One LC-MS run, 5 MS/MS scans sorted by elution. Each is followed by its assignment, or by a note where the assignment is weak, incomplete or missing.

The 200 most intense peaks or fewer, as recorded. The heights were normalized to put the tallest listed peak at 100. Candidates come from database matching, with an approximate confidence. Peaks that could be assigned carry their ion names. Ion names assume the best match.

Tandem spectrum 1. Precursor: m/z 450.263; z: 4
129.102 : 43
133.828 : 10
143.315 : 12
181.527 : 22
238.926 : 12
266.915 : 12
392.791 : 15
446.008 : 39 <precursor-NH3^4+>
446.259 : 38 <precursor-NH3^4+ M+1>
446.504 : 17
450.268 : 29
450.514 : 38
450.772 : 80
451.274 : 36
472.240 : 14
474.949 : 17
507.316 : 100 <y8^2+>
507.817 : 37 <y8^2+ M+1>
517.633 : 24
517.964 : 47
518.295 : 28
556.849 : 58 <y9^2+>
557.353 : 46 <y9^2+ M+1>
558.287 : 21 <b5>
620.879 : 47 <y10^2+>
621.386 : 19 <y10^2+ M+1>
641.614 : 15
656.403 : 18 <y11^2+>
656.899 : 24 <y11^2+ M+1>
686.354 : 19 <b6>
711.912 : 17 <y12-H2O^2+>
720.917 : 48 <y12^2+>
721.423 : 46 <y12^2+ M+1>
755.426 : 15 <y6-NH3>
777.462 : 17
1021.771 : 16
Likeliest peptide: KTQEAQVLKQLAERR
Confidence: 90%
Calculated monoisotopic mass: 1797.0221 Da | Explained intensity: 54% | Neutral mass: 1797.023 Da

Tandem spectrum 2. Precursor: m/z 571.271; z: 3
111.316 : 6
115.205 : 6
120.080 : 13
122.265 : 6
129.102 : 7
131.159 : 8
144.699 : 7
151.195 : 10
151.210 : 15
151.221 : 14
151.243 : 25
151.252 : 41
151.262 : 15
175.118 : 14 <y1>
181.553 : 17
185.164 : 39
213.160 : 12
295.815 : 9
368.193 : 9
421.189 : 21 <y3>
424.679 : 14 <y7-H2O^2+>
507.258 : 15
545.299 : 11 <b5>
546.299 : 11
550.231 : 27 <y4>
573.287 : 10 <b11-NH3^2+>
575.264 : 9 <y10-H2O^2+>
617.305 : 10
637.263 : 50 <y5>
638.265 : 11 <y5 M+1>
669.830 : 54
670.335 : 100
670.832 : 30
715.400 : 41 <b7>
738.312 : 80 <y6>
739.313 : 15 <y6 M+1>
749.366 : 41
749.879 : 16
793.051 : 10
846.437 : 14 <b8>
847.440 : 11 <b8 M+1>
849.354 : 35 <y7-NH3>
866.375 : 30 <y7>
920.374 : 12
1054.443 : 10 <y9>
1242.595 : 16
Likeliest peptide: SSKEILGMQTSEMDR
Confidence: 99%
Calculated monoisotopic mass: 1710.7917 Da | Explained intensity: 41% | Neutral mass: 1710.791 Da

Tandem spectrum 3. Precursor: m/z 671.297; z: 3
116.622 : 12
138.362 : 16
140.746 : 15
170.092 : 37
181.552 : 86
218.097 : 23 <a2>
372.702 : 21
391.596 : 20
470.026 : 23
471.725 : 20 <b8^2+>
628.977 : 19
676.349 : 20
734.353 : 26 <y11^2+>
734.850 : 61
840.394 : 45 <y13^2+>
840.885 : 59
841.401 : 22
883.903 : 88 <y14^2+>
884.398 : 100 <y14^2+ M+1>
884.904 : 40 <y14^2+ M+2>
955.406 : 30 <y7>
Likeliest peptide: NMSPDLRQDFNMMEQR
Confidence: 90%
Calculated monoisotopic mass: 2010.8710 Da | Explained intensity: 47% | Neutral mass: 2010.869 Da

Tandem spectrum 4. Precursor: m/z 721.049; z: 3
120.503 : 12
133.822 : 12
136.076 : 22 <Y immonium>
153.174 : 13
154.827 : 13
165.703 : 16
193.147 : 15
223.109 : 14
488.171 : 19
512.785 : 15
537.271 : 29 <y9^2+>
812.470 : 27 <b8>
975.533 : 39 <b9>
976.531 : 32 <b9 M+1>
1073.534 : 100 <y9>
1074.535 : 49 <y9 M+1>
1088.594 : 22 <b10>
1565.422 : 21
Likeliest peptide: RVGDLLASYIPEDEALMLR
Confidence: 60%
Alternative assignments: something unlisted - 40%
Neutral mass: 2160.125 Da

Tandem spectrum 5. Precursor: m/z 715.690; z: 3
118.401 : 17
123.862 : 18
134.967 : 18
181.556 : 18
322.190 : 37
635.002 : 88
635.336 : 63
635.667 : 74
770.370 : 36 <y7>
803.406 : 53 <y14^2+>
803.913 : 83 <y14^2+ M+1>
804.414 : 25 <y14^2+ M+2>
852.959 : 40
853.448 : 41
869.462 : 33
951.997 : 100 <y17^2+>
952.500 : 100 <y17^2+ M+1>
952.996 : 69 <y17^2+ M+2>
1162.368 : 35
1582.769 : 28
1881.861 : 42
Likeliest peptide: [Acetyl]-AEPTVC[Carbamidomethyl]SFLTKVLC[Carbamidomethyl]AHGGR
Confidence: 60%
Alternative assignments: something unlisted - 40%
Neutral mass: 2144.048 Da

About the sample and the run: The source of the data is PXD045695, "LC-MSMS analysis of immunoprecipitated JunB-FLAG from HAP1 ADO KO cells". The sample was taken from Homo sapiens. The study asks whether N-terminal cysteine proteins are acetylated by NatA or oxidised by the oxygen-sensing enzyme ADO. Here, FLAG-tagged JunB was immunoprecipitated from ADO knockout HAP1 cells treated with control siRNA or siRNA against NAA10 or NAA20, with two biological replicates each. The JunB N-terminal acetylation status was then determined by LC-MS/MS. Protease: trypsin. Fragmentation by HCD; spectra measured on Orbitrap Eclipse.